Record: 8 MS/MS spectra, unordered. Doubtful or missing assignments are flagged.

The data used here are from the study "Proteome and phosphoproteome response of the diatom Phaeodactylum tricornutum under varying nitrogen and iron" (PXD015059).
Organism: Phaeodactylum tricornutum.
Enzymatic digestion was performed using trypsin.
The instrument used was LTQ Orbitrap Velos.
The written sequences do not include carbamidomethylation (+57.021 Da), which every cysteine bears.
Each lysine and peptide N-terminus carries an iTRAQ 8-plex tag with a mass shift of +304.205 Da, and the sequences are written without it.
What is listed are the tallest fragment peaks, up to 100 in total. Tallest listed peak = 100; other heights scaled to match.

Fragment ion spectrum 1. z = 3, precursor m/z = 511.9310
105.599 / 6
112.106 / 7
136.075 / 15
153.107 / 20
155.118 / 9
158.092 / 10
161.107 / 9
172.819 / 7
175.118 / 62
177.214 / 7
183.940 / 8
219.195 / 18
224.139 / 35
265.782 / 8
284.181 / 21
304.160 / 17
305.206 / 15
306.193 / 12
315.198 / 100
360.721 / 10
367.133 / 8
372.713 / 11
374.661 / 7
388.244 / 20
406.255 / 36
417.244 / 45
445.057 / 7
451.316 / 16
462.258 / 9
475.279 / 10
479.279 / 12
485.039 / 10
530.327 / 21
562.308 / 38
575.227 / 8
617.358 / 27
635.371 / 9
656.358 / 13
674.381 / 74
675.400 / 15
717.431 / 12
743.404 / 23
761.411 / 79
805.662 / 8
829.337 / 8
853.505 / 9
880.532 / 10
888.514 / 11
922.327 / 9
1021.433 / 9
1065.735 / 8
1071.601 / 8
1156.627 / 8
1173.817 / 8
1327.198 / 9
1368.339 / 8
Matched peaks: 175.118: y_1 +R, 304.160: y_2 +E, 417.244: y_3 +L, 530.327: y_4 +L, 617.358: y_5 +S, 674.381: y_6 +G, 761.411: y_7 +S, 406.255: b_1 +T, 158.092: y_1-NH3, 743.404: y_7-H2O, 475.279: b_2-H3PO4, 562.308: b_3-H3PO4, 675.400: b_4-H3PO4
Candidates, best first:
* TS[Phospho]SLSGSLLER (prob. 0.50)
* TSS[Phospho]LSGSLLER (prob. 0.45)
Localization is not certain.
Observed mass: 1532.771 Da

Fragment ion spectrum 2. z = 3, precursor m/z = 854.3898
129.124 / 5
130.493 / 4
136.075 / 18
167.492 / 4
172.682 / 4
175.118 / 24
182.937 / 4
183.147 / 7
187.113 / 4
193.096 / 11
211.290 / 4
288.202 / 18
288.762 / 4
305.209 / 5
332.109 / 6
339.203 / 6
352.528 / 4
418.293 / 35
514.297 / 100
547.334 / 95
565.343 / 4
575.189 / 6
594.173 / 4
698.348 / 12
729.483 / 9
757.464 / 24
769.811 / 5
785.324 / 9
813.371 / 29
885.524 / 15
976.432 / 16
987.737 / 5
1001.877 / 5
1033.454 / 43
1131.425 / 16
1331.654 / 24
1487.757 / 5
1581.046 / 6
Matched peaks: 175.118: y_1 +R, 288.202: y_2 +I, 514.297: y_4 +PE, 1131.425: y_9, 418.293: b_1 +L, 547.334: b_2 +E, 757.464: b_4 +PI, 885.524: b_5 +Q, 1331.654: b_9, 1487.757: b_11 +VG, 698.348: y_6-H3PO4, 813.371: y_7-H3PO4, 976.432: y_8-H3PO4, 1033.454: y_9-H3PO4, 332.109: int. DDT, 339.203: int. PIQ, 136.075: imm Y, 305.209: intact tag
Candidates, best first:
* LEPIQDDTDVGYDS[Phospho]DPEIR (prob. 0.99)
Observed mass: 2560.148 Da
Stretches of unproven order: P3-I4, D6-D9, Y12-D15, P16-E17

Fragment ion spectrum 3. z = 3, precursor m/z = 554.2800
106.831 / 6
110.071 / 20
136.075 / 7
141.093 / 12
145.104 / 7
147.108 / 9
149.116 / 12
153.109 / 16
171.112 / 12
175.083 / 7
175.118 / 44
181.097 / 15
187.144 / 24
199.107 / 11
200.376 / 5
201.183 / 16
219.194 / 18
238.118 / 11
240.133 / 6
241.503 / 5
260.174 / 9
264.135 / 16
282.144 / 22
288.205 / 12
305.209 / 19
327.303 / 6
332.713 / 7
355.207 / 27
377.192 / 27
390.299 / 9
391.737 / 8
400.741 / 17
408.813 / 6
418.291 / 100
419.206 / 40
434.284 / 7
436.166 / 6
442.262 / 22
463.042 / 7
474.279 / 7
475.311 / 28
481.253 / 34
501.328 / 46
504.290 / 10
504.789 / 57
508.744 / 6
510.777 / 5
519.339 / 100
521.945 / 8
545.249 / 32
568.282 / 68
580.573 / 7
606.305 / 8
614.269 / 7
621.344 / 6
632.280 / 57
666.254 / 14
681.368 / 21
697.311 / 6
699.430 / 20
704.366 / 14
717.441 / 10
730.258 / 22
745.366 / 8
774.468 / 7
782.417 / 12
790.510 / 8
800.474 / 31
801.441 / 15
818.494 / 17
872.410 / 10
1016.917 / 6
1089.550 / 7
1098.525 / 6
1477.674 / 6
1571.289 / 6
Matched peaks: 175.118: y_1 +R, 419.206: y_3 +PM[Oxidation], 730.258: y_6 +SGS[Phospho], 418.291: b_1 +L, 519.339: b_2 +T, 717.441: b_4 +PT, 818.494: b_5 +T, 355.207: y_3-CH4SO, 545.249: y_5-H3PO4, 632.280: y_6-H3PO4, 666.254: y_6-CH4SO, 745.366: y_7-H3PO4, 501.328: b_2-H2O, 699.430: b_4-H2O, 800.474: b_5-H2O, 390.299: a_1, 305.209: intact tag
Candidates, best first:
* LTPTTLSGS[Phospho]PM[Oxidation]R (prob. 0.98)
Observed mass: 1659.818 Da
Stretches of unproven order: P3-T4, S7-S9, P10-M11

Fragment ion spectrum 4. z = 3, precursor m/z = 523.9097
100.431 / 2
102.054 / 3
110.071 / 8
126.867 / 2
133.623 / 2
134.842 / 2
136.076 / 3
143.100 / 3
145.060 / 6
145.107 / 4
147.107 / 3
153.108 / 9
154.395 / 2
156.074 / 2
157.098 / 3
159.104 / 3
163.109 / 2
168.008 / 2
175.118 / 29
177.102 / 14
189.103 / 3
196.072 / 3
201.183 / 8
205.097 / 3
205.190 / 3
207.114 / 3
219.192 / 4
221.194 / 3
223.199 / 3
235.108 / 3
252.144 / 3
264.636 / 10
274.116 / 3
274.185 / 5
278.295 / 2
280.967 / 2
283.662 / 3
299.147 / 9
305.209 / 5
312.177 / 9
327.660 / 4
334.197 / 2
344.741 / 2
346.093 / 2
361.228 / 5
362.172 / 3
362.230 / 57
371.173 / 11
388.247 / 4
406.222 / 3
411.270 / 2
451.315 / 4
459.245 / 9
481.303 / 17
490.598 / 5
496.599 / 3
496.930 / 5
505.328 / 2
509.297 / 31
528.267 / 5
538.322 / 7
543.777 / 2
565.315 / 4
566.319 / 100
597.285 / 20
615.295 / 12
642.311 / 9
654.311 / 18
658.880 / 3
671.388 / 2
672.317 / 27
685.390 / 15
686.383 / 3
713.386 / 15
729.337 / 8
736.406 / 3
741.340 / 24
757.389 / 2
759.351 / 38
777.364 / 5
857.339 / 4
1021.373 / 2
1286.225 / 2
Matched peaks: 175.118: y_1 +R, 312.177: y_2 +H, 459.245: y_3 +F, 857.339: y_7, 362.230: b_1 +G, 509.297: b_2 +F, 566.319: b_3 +G, 713.386: b_4 +F, 528.267: y_4-H3PO4, 264.636: y_4-H3PO4++, 615.295: y_5-H3PO4, 672.317: y_6-H3PO4, 759.351: y_7-H3PO4, 481.303: a_2, 538.322: a_3, 685.390: a_4, 145.060: int. SG, 177.102: int. FG-CO, 205.097: int. FG, 235.108: int. FS, 110.071: imm H, 305.209: intact tag
Candidates, best first:
* GFGFSGSS[Phospho]FHR (prob. 0.98)
Observed mass: 1568.707 Da
Stretches of unproven order: S5-S8

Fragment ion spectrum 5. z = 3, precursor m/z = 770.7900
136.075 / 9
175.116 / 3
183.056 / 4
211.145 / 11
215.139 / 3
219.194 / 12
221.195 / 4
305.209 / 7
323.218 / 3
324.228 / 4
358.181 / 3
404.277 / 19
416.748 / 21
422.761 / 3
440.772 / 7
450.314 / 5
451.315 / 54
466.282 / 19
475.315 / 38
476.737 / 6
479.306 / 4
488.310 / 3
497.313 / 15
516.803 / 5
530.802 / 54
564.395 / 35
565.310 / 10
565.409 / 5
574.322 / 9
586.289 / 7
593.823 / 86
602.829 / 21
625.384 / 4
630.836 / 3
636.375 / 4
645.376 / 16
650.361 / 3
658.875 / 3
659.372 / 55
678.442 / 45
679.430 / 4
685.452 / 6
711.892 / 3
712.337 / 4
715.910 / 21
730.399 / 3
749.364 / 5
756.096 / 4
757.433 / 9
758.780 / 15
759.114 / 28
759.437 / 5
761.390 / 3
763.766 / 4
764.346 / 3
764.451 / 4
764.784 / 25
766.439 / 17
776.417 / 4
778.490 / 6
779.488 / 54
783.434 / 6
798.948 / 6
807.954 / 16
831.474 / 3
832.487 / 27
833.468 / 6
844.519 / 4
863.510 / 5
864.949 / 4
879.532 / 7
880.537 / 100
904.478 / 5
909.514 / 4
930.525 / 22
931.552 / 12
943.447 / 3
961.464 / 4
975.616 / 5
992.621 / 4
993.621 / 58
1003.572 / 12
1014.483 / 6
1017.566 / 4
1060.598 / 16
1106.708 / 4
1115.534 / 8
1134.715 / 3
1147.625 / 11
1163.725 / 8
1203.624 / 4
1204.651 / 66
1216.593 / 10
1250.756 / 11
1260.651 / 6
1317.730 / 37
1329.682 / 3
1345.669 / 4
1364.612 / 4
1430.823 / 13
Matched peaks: 451.315: y_1 +K, 564.395: y_2 +L, 678.442: y_3 +N, 779.488: y_4 +T, 880.537: y_5 +T, 440.772: y_5++, 993.621: y_6 +L, 497.313: y_6++, 1106.708: y_7 +I, 1163.725: y_8 +G, 1250.756: y_9 +S, 404.277: b_1 +V, 475.315: b_2 +A, 685.452: b_4 +PL, 832.487: b_5 +M[Oxidation], 931.552: b_6 +V, 1060.598: b_7 +E, 1147.625: b_8 +S, 1204.651: b_9 +G, 1317.730: b_10 +I, 1430.823: b_11 +L, 863.510: y_5-NH3, 975.616: y_6-H2O, 488.310: y_6-H2O++, 909.514: y_14-H2O++, 764.784: prec-H2O+++, 211.145: int. PL, 215.139: int. LT, 586.289: int. PLM[Oxidation]VE, 305.209: intact tag
Candidates, best first:
* VAPLM[Oxidation]VESGILTTNLK (prob. 0.99)
Observed mass: 2309.348 Da
Stretches of unproven order: P3-L4

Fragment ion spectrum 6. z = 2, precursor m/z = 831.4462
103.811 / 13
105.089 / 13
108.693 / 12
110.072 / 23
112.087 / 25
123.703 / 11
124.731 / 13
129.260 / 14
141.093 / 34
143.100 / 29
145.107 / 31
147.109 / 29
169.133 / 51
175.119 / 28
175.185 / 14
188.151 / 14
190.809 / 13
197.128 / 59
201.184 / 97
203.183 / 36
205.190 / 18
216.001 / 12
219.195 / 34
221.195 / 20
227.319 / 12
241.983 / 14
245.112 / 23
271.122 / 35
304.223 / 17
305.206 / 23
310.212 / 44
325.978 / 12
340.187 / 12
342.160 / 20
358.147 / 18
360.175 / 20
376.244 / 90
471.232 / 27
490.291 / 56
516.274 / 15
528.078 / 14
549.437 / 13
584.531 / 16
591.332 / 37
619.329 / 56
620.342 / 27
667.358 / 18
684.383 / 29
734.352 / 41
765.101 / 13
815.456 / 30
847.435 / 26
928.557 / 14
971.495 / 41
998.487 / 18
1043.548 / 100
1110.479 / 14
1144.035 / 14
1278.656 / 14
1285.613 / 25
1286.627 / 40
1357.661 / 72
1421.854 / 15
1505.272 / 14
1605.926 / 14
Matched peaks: 734.352: y_6, 847.435: y_7 +L, 1043.548: y_9 +PV, 1286.627: y_11 +NE, 376.244: b_1 +A, 490.291: b_2 +N, 619.329: b_3 +E, 815.456: b_5 +PV, 928.557: b_6 +L, 591.332: a_3, 310.212: int. PVL, 112.087: imm R-NH3
Candidates, best first:
* ANEPVLSM[Oxidation]RPID (prob. 0.85)
Observed mass: 1660.878 Da
Stretches of unproven order: P4-V5, S7-D12

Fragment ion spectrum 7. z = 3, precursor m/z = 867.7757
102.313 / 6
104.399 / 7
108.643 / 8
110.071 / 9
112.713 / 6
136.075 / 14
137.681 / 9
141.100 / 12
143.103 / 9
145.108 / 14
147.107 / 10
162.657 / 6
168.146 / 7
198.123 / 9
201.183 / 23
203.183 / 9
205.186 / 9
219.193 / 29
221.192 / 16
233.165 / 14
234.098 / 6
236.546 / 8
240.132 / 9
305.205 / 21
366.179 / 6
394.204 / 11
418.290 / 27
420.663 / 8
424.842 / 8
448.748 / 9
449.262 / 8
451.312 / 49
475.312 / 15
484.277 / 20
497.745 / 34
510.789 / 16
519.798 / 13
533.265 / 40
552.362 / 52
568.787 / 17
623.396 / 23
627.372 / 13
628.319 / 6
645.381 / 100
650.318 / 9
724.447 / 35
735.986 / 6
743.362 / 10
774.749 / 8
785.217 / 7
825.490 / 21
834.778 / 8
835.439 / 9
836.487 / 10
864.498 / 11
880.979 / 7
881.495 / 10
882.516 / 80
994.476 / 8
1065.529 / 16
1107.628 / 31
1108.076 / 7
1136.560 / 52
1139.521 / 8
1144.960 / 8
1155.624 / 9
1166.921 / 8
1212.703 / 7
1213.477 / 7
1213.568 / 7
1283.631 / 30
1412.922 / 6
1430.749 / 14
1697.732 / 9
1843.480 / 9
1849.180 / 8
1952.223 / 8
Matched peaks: 451.312: y_1 +K, 552.362: y_2 +T, 623.396: y_3 +A, 724.447: y_4 +T, 825.490: y_5 +T, 882.516: y_6 +G, 418.290: b_1 +L, 475.312: b_2 +G, 743.362: b_4 +ST[Phospho], 994.476: b_7 +PPG, 1065.529: b_8 +A, 1136.560: b_9 +A, 1283.631: b_10 +F, 864.498: y_6-H2O, 1107.628: y_9-H3PO4, 880.979: y_16-H3PO4++, 645.381: b_4-H3PO4, 394.204: int. PPGAA
Candidates, best first:
* LGST[Phospho]PPGAAFIGS[Phospho]VGTTATK (prob. 0.80)
* LGS[Phospho]TPPGAAFIGS[Phospho]VGTTATK (prob. 0.15)
Localization is not certain.
Observed mass: 2600.305 Da

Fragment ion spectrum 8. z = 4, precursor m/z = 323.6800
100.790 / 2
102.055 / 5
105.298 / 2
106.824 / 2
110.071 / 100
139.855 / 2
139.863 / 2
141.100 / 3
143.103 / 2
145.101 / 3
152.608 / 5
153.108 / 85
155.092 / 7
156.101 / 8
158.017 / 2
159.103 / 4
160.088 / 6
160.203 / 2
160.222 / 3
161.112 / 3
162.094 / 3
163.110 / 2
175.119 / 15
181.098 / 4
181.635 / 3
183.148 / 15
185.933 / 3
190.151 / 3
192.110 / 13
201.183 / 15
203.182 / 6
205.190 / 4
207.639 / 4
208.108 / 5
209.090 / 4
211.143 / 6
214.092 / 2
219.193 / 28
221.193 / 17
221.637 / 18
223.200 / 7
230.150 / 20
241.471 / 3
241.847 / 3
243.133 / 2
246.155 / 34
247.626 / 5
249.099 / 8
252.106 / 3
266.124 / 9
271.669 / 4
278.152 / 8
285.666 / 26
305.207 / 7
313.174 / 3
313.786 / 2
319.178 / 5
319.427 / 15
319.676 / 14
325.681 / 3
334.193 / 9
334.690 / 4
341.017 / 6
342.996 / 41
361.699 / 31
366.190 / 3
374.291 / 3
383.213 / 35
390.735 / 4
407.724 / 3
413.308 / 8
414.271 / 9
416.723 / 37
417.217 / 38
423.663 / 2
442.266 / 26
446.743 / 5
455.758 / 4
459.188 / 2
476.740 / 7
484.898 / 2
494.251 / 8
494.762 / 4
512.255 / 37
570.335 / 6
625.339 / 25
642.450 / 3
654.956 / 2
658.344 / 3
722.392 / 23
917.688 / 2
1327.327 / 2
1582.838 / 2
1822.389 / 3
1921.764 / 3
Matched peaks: 175.119: y_1 +R, 246.155: y_2 +A, 383.213: y_3 +H, 192.110: y_3++, 512.255: y_4 +E, 625.339: y_5 +L, 313.174: y_5++, 722.392: y_6 +P, 361.699: y_6++, 241.471: y_6+++, 442.266: b_1 +H, 221.637: b_1++, 285.666: b_2++ +Q, 334.193: b_3++ +P, 390.735: b_4++ +L, 366.190: y_3-NH3, 247.626: y_4-H2O++, 416.723: y_7-H2O++, 417.217: y_7-NH3++, 325.681: b_3-NH3++, 446.743: b_5-NH3++, 414.271: a_1, 319.178: prec-H2O++++, 319.427: prec-NH3++++, 183.148: int. PL-CO, 211.143: int. PL, 243.133: int. LE, 102.055: imm E, 110.071: imm H, 319.676: prec-NH3++++ isotope
Candidates, best first:
* HQPLEHAR (prob. 0.90)
Observed mass: 1290.691 Da
Stretches of unproven order: none